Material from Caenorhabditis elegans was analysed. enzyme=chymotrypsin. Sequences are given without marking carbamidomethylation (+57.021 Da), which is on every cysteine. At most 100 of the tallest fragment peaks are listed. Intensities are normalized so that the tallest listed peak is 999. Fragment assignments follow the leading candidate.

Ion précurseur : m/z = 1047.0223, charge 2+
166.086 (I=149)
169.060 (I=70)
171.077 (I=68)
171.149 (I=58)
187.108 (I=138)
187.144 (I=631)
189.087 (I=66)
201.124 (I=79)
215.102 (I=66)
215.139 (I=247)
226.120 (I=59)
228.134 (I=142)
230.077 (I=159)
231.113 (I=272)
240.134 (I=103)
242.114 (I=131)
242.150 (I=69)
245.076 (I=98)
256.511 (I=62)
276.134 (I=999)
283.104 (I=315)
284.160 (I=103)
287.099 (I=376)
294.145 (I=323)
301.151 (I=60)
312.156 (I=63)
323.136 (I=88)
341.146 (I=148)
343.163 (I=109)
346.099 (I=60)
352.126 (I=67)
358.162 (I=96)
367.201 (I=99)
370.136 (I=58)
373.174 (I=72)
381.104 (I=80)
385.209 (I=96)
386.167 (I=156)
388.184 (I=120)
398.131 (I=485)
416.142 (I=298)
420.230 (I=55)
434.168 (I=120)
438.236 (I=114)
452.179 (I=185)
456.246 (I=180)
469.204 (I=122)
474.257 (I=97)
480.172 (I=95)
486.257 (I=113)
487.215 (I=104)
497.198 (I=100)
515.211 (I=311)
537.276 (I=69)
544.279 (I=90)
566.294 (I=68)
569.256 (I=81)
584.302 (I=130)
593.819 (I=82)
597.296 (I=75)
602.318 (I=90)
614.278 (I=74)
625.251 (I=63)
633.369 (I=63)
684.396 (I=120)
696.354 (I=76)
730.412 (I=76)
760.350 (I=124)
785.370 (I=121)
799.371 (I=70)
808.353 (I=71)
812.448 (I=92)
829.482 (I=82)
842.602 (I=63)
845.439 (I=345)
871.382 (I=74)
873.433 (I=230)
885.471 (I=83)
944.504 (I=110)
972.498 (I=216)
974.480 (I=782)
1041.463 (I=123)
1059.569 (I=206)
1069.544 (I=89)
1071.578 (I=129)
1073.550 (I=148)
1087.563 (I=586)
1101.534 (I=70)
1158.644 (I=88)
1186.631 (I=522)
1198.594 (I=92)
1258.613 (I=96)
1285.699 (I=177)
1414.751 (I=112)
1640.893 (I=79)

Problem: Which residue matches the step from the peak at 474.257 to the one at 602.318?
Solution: Observed difference: 128.061. Matching residue: glutamine (Q). Residue mass: 128.059.

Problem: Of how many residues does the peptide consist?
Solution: Residues: 19.

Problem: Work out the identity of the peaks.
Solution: 166.086 (y1+), 187.144 (a2+), 215.139 (b2+), 276.134 (y2-H2O+), 284.160 (b3-H2O+), 287.099 (internal GND), 294.145 (y2+), 301.151 (internal TAQ), 343.163 (internal DVQ), 358.162 (internal DEI), 373.174 (internal KDE), 385.209 (b4-H2O+), 386.167 (internal GNDV), 388.184 (internal STAQ), 416.142 (internal EGND), 456.246 (b5-H2O+), 474.257 (b5+), 486.257 (internal KDEI), 584.302 (b6-H2O+), 593.819 (b11++), 602.318 (b6+), 730.412 (b7+), 808.353 (y7+), 845.439 (b8+), 974.480 (b9+), 1059.569 (a10+), 1069.544 (b10-H2O+), 1087.563 (b10+), 1158.644 (a11+), 1186.631 (b11+), 1285.699 (b12+), 1414.751 (b13+)

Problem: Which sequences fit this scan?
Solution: TISTAQKDEIVVEGNDVQF
Confidence: firm, 99%